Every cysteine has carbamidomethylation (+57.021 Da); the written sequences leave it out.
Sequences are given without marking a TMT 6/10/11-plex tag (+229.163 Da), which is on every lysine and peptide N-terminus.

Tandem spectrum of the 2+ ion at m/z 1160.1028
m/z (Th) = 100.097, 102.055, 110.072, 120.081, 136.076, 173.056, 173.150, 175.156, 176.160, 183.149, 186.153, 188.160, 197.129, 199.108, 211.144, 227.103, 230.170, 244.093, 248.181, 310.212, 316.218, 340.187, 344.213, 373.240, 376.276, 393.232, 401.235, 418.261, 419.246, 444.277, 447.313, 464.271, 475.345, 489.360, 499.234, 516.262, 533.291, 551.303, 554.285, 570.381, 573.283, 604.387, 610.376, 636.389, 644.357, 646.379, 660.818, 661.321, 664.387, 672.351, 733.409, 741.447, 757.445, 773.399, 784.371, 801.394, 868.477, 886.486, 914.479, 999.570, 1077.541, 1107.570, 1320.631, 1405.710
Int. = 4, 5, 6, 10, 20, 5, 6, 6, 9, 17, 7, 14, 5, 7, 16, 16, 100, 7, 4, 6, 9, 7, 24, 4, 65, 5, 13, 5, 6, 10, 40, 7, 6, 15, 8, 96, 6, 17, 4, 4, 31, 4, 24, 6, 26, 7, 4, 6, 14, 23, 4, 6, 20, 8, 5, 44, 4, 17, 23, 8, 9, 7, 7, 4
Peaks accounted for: 102.055 Imm-E, 120.081 Imm-F, 136.076 Imm-Y, 173.056 GD internal, 230.170 tag ion, 244.093 NE internal, 316.218 a1, 344.213 b1, 373.240 a2, 376.276 y1, 401.235 b2, 447.313 y2, 499.234 b3-NH3, 516.262 b3, 573.283 b4, 610.376 y3, 644.357 a5, 672.351 b5, 757.445 y4, 773.399 a6, 784.371 b6-NH3, 801.394 b6, 868.477 y5-H2O, 886.486 y5, 914.479 b7, 999.570 y6, 1077.541 b8, 1320.631 b10, 1405.710 y9
Sequence: NGDGVELYNEIEFYAK (99%)
Formula: C100[13C]8H161N21[15N]2O33
Calculated mass: 2318.1836 Da
Precursor mass error: +3.2 ppm
Precursor neutral mass: 2318.191 Da

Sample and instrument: Sample origin: Mus musculus. Sample details: strain: C57BL/6 background; material: tibialis anterior muscle; health: mixed: healthy and Duchenne muscular dystrophy models; time: 16 weeks of age; multiplexed genotypes: wild type, mdx, mdx52 (3 mice each); fraction: IEF fraction 17. Cleavage enzyme: trypsin. The instrument in this experiment was Q Exactive; ions were fragmented by HCD.